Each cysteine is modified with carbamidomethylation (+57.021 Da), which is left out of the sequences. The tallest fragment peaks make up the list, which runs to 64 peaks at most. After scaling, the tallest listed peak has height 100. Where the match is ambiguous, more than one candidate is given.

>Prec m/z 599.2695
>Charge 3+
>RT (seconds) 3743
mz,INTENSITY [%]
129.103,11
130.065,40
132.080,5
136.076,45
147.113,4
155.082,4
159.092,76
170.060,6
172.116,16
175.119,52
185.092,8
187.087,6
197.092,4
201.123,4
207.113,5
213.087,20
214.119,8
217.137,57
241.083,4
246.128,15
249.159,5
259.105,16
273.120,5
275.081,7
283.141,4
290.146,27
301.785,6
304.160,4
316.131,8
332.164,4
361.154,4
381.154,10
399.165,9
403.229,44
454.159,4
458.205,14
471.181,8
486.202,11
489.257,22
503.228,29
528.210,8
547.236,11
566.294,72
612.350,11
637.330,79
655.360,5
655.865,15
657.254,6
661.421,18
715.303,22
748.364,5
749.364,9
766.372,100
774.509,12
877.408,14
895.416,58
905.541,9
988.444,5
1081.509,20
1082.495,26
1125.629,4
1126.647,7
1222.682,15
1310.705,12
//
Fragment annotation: 175.12 is y1 +R; 290.15 is y2 +D; 403.23 is y3 +L; 566.29 is y4 +Y; 637.33 is y5 +A; 766.37 is y6 +E; 895.42 is y7 +E; 332.16 is b3 +MLS; 503.23 is b5 +GN; 715.30 is b7 +PD; 273.12 is y2-17; 748.36 is y6-18; 877.41 is y7-18; 486.20 is b5-17; 217.14 is a2; 185.09 is PD-28 internal; 201.12 is LS internal; 213.09 is PD internal; 259.11 is SGN internal; 316.13 is WE internal; 399.17 is PDW internal; 528.21 is PDWE internal; 657.25 is PDWEE internal; 136.08 is imm Y; 159.09 is imm W
Assignment: MLSGNPDWEEAYLDR [secure]
Mods: none; Molecular formula: C78H114N20O27S; Calculated monoisotopic mass: 1794.7883 Da; Precursor error: -0.9 ppm; Explained intensity: 66%; Backbone bonds with an ion: 10 of 14; Protein match: beta-galactosidase (SMACR_06980, A0A8S8ZLJ7); Protein's organism: Sordaria macrospora; Measured neutral mass: 1794.787 Da
Further peaks fit a co-eluting peptide: VNCISPGYMLTALTKK [z=3] - 147.11 is y1; 214.12 is b2; 661.42 is y6; 774.51 is y7; 1125.63 is y10; 1222.68 is y11

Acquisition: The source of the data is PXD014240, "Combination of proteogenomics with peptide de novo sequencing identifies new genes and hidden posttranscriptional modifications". Source species: Sordaria macrospora. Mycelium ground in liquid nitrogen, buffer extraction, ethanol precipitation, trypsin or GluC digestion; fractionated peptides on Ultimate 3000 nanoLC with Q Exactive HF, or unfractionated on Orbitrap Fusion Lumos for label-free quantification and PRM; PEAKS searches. Recorded for this sample: strain: R19027 (wild type); genotype: wild type; genome: PRJNA391581; material: mycelium; time: 7 days; medium: BMM liquid medium; method: trypsin digestion, pH 8. The proteins had been digested by trypsin.